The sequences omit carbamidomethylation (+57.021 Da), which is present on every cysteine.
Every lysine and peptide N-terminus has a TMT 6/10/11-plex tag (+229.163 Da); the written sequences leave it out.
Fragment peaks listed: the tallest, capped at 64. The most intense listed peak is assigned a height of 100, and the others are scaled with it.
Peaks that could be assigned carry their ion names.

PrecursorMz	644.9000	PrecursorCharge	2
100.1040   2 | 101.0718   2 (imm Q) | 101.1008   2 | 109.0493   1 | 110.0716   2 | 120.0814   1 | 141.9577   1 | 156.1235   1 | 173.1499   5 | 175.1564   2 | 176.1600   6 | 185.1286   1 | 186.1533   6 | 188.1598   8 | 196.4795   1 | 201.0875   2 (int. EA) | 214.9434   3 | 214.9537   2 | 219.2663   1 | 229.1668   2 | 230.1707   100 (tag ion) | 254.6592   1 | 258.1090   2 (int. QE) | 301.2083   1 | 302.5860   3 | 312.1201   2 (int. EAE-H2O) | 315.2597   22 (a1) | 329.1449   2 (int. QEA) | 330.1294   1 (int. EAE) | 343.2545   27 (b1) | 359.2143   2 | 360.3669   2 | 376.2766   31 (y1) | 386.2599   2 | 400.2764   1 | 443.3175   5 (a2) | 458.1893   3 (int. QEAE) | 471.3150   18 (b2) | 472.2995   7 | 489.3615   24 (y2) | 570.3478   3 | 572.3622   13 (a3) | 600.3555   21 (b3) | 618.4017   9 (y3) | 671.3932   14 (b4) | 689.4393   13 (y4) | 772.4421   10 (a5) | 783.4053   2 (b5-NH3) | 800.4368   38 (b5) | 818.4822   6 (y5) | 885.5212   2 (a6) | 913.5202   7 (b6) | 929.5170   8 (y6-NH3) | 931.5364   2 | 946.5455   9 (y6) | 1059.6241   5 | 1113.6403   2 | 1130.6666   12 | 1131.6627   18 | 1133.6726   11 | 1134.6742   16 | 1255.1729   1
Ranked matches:
1) LQEAEIK - 99%
Modified residues: only the fixed ones
Elemental formula: C52[13C]8H103N11[15N]2O17
Theoretical neutral mass: 1287.7804 Da
Error: +3.9 ppm
Intensity explained: 74%
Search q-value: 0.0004
Source protein: CAP-Gly domain-containing linker protein 1 (Clip1, Q922J3)
Protein positions: 688-694
Taxon: Mus musculus
Residues the ladder does not order: none

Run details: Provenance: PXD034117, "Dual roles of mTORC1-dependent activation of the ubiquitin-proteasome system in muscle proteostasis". Species: Mus musculus. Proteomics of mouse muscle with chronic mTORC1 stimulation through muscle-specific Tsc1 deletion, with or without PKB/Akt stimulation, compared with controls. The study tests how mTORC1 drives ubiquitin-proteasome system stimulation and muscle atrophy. The sample: material: skeletal muscle. Proteins were digested with trypsin. Note that the instrument was Q Exactive HF.